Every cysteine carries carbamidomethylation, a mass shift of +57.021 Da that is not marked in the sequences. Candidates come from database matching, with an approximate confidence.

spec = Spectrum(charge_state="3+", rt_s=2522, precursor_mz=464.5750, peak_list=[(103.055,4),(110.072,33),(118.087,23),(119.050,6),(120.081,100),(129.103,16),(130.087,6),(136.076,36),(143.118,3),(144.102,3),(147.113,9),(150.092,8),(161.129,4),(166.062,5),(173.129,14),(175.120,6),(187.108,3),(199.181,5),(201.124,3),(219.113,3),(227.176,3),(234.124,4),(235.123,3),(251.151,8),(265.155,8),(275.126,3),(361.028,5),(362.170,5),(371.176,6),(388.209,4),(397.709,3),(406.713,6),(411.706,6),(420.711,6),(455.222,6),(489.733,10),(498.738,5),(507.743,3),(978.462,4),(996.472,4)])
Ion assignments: 110.072 -> immonium H; 118.087 -> y1; 120.081 -> immonium F; 173.129 -> internal-SL-CO; 187.108 -> internal-SV; 201.124 -> internal-SL; 251.151 -> b2; 265.155 -> y2; 275.126 -> internal-HH; 362.170 -> b6-H2O^2+; 371.176 -> b6^2+; 388.209 -> b3; 411.706 -> b7-H2O^2+; 420.711 -> b7^2+; 455.222 -> b8-H2O^2+; 498.738 -> b9-H2O^2+; 507.743 -> b9^2+; 996.472 -> b9-H2O
Shortlist:
- IHHHESVSSLFV | very high
Modified residues: none; Chemical formula: C63H94N18O18; Monoisotopic mass: 1390.6993 Da; Error: +2.7 ppm; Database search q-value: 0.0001; Precursor neutral mass: 1390.703 Da

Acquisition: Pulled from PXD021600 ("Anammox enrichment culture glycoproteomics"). The study covers Candidatus Kuenenia stuttgartensis and Candidatus Brocadia sapporoensis. The sample: material: enrichment culture biomass. The peptides come from proteins digested with trypsin. Fragmentation: HCD; instrument: Q Exactive.